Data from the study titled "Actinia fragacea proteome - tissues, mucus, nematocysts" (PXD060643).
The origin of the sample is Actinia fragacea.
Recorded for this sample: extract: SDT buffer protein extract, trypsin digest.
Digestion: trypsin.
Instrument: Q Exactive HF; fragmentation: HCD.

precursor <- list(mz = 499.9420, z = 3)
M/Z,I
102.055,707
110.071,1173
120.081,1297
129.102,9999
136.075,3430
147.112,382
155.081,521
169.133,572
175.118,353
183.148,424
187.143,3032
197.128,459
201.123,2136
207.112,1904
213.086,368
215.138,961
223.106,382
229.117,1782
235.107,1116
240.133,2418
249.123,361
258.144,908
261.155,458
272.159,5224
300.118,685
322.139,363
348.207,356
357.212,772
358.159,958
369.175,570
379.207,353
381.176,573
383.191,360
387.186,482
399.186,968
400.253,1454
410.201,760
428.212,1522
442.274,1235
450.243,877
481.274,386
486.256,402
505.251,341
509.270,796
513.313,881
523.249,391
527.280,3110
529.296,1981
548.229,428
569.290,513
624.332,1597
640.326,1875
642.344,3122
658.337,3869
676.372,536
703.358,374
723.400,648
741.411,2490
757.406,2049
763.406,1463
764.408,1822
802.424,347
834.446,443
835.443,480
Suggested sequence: TIKPDSVVEEKPGV
Conf.: confident, 99%
Also possible: none
Molecular formula: C66H112N16O23
Monoisotopic mass: 1496.8086 Da
Matched intensity: 43%
Backbone bonds with an ion: 7 of 13
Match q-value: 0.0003
Precursor neutral mass: 1496.804 Da
Specificity: one end was not made by the enzyme
Order taken from the database: T1-I2, K3-S6, P12-V14
Matched peaks: 272.16 y3, 400.25 y4, 529.30 y5, 658.34 y6, 757.41 y7, 379.21 y7²⁺, 215.14 b2, 642.34 b6, 741.41 b7, 640.33 y6-H2O, 569.29 y11-H2O²⁺, 197.13 b2-H2O, 624.33 b6-H2O, 723.40 b7-H2O, 187.14 a2, 300.12 internal PDS, 358.16 internal VEE, 369.18 internal EEK-H2O, 387.19 internal EEK, 399.19 internal PDSV, 428.21 internal KPDS, 486.26 internal VEEK, 102.06 immonium E